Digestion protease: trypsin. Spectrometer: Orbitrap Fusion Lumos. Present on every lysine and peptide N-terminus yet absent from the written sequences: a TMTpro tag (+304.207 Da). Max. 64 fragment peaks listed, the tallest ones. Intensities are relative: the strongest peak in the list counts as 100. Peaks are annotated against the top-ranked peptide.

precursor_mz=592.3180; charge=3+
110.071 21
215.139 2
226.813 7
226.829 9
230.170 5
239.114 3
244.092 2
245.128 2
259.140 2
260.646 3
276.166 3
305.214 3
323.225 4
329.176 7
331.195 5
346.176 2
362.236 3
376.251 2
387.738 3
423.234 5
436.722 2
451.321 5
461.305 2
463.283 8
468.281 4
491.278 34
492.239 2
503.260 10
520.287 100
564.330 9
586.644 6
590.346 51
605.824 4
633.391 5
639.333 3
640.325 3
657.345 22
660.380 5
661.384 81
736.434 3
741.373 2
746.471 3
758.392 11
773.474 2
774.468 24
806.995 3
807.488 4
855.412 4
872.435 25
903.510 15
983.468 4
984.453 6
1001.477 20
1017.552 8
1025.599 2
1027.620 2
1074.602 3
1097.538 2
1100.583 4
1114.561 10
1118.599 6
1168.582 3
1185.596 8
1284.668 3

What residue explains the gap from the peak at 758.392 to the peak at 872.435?
Spacing 114.043 -> asparagine (N), residue mass 114.043.

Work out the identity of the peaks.
276.17: y2 | 423.23: y3 | 520.29: y4 | 260.65: y4++ | 657.35: y5 | 329.18: y5++ | 758.39: y6 | 872.44: y7 | 436.72: y7++ | 1001.48: y8 | 1114.56: y9 | 1185.60: y10 | 1284.67: y11 | 362.24: b1 | 491.28: b2 | 590.35: b3 | 661.38: b4 | 774.47: b5 | 903.51: b6 | 1017.55: b7 | 1118.60: b8 | 259.14: y2-NH3 | 503.26: y4-NH3 | 639.33: y5-H2O | 640.33: y5-NH3 | 741.37: y6-NH3 | 855.41: y7-NH3 | 983.47: y8-H2O | 984.45: y8-NH3 | 492.24: y8-H2O++ | 1097.54: y9-NH3 | 1168.58: y10-NH3 | 1100.58: b8-H2O | 463.28: a2 | 633.39: a4 | 746.47: a5 | 586.64: parent-NH3+++ | 239.11: int. TH | 244.09: int. EN | 245.13: int. PF | 346.18: int. PFT | 110.07: immonium H | 305.21: cleaved tag

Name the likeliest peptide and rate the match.
1) GEVALENTHPFTR (prob. 99%)

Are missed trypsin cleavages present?
None.

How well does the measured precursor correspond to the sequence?
Computed m/z 592.3184, giving -0.7 ppm error.

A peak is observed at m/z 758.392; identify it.
m/z 758.392, ion y6, the last 6 residues (THPFTR), charge 1+.

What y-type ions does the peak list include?
y2, y3, y4, y5, y6, y7, y8, y9, y10 and y11.